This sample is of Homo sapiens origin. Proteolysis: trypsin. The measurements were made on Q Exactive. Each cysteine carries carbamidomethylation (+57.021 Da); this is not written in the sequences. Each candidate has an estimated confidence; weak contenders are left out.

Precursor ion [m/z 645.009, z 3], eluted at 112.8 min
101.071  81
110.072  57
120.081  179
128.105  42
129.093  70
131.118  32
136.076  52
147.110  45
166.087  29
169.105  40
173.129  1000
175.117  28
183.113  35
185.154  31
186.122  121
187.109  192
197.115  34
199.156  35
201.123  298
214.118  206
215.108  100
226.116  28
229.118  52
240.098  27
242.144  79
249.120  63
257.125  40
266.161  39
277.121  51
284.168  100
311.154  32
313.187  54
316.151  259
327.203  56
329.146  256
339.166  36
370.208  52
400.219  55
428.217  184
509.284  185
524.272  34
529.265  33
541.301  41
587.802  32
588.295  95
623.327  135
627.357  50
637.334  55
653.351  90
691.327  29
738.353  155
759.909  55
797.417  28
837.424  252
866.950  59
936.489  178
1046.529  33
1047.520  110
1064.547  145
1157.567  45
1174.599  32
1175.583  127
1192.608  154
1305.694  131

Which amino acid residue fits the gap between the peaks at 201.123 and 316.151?
The separation is 115.028, consistent with aspartate (D) at residue mass 115.027.

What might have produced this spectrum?
SLDVNVIQQVVDNPQHK (confident)

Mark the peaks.
immonium Q 101.071, immonium H 110.072, a2 173.129, b2-18 183.113, int(VN-28) 186.122, b2 201.123, int(VN) 214.118, int(LD) 229.118, int(QQ) 257.125, y2-18 266.161, y2 284.168, int(VNV) 313.187, b3 316.151, int(NVI) 327.203, int(DVN) 329.146, int(IQQ) 370.208, int(DVNV) 428.217, y4 509.284, y9-17^2 524.272, b5 529.265, y10-18^2 587.802, y10-17^2 588.295, y5 623.327, y11^2 653.351, y6 738.353, y13^2 759.909, y7 837.424, y15^2 866.950, y8 936.489, y9-18 1046.529, y9-17 1047.520, y9 1064.547, y10-18 1174.599, y10-17 1175.583, y10 1192.608, y11 1305.694